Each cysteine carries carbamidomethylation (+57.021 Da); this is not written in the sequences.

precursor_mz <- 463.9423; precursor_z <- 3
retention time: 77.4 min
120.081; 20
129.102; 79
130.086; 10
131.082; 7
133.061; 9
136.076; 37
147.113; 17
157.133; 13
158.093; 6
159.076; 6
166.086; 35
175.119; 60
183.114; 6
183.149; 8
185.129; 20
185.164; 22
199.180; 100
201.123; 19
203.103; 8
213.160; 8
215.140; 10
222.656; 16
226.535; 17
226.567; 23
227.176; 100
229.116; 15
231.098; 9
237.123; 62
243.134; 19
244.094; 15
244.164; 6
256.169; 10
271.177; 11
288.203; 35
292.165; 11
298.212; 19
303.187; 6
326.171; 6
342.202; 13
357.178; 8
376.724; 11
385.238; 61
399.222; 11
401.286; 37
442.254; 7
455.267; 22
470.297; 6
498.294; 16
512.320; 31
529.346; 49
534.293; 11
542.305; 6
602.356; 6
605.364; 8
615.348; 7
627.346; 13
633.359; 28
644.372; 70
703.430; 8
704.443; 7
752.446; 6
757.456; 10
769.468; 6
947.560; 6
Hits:
1) YKLEVLDQLIR: 98%
Modified residues: none; Elemental formula: C64H108N16O18; Explained intensity: 34%; Cleavages seen: 8 of 10; Protein match: PpiC domain-containing protein (Ferpe_0049, H9U9L8); Residues: 73-83; Protein's organism: Fervidobacterium pennivorans
Annotation:
136.076,immonium Y
158.093,y1-NH3
175.119,y1
271.177,y2-NH3
288.203,y2
292.165,b2
342.202,internal LEV
357.178,internal LDQ
401.286,y3
470.297,internal KLEV
512.320,y4-NH3
529.346,y4
534.293,b4
605.364,y10-NH3(2+)
615.348,b5-H2O
627.346,y5-NH3
633.359,b5
644.372,y5
757.456,y6

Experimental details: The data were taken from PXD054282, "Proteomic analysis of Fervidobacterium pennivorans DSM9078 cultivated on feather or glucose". Species sampled: Fervidobacterium pennivorans DSM 9078. Sample conditions: strain: DSM 9078; genome: CP003260. Protease used: trypsin. The instrument used was Orbitrap Exploris 480.